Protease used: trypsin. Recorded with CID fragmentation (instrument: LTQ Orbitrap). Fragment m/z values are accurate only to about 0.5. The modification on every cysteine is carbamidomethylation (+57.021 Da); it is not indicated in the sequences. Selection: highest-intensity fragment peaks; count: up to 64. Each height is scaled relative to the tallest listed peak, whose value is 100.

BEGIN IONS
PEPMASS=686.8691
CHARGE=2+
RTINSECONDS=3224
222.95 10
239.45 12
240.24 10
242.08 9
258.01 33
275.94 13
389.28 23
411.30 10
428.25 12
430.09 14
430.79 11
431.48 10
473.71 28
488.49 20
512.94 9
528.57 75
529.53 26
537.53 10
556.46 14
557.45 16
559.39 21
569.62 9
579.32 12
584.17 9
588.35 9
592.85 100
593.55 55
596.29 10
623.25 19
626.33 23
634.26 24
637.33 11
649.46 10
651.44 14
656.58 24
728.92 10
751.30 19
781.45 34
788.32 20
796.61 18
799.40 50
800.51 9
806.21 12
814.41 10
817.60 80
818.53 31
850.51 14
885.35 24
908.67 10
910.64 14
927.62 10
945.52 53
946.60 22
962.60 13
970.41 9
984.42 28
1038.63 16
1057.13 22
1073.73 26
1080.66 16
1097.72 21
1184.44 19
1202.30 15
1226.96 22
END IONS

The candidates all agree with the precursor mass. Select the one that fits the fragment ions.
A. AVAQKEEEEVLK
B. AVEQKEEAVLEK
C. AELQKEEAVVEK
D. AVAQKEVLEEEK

B, AVEQKEEAVLEK. b and y ion matches: 7 for A, 18 for B, 4 for C and 6 for D.

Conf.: 0.99
Fragment assignments: 389.28 (y3), 411.30 (b4-NH3), 428.25 (b4), 488.49 (y4), 528.57 (y9-H2O(2+) or a5), 537.53 (y9(2+)), 556.46 (b5), 559.39 (y5), 651.44 (y11(2+)), 796.61 (b7-H2O), 814.41 (b7), 817.60 (y7), 818.53 (y7+i), 885.35 (b8), 927.62 (y8-H2O), 945.52 (y8), 946.60 (y8+i), 984.42 (b9), 1073.73 (y9), 1080.66 (b10-NH3), 1097.72 (b10)